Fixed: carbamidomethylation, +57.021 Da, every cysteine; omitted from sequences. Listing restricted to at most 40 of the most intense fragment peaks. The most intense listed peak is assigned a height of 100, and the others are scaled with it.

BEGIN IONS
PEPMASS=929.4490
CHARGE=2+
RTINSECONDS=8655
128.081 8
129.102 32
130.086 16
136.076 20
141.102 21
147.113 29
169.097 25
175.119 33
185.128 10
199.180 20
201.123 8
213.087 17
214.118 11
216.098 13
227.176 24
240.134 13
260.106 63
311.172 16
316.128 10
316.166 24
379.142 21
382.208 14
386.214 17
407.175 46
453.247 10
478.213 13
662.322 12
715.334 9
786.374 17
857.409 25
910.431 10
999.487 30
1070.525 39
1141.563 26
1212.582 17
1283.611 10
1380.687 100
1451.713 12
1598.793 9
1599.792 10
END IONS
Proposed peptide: VCFAPAAAAAAAAAEEGPGR
Probability: 0.99
Theoretical neutral mass: 1856.8839 Da
Matched intensity: 73%
Cleavages seen: 12 of 19
From protein: Protein phosphatase 1 regulatory inhibitor subunit 14B (PPP1R14B, A0A674G9E8)
Order not fixed by the main ion series: V1-C2, P5-A6, A14-E16, G17-G19
Matched peaks: 141.102 AP-CO internal | 169.097 AP internal | 175.119 y1 | 214.118 AAA internal | 240.134 APA internal | 260.106 b2 | 311.172 APAA internal | 316.166 FAP internal | 379.142 CFA internal | 382.208 PAAAA internal | 386.214 y4 | 407.175 b3 | 453.247 PAAAAA internal | 478.213 b4 | 715.334 y7 | 786.374 y8 | 857.409 y9 | 910.431 y10-H2O | 999.487 y11 | 1070.525 y12 | 1141.563 y13 | 1212.582 y14 | 1380.687 y16 | 1451.713 y17 | 1598.793 y18 | 1599.792 y18 isotope

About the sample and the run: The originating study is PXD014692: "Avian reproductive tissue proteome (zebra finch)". Taxonomy: Taeniopygia guttata. Recorded for this sample: run type: fraction series; extract: RIPA buffer protein extract, SDS-PAGE in-gel tryptic digest. The enzyme used for digestion was trypsin. Instrument: Q Exactive; fragmentation: HCD.